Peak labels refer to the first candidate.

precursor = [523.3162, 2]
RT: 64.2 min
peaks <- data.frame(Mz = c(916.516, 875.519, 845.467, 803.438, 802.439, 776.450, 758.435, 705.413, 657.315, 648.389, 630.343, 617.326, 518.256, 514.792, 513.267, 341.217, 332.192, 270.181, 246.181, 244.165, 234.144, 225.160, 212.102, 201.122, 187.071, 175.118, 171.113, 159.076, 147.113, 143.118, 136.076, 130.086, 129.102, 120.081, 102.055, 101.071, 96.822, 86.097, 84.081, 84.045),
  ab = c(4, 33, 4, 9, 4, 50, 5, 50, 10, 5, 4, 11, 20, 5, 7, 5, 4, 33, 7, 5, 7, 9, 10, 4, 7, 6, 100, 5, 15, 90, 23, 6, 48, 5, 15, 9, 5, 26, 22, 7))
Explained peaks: 147.113 (y1) | 246.181 (y2) | 648.389 (y6) | 705.413 (y7) | 776.450 (y8) | 875.519 (y9) | 171.113 (b2) | 270.181 (b3) | 341.217 (b4) | 129.102 (y1-H2O) | 130.086 (y1-NH3) | 758.435 (y8-H2O) | 143.118 (a2) | 159.076 (internal-GT) | 201.122 (internal-TV) | 84.081 (imm(K-NH3))
Sequences that fit:
1) AVVAGTTTVVK	99%
Chemical formula: C46H84N12O15 | Calculated monoisotopic mass: 1044.6179 Da | Precursor mass error: -0.1 ppm | Explained intensity: 69% | Backbone bonds with an ion: 6 of 10 | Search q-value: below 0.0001

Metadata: Conditions of this sample: organism: Synechococcus; treatment: cyanophage infection. Proteolysis was carried out with trypsin. The instrument was Q Exactive, and the fragmentation method was HCD.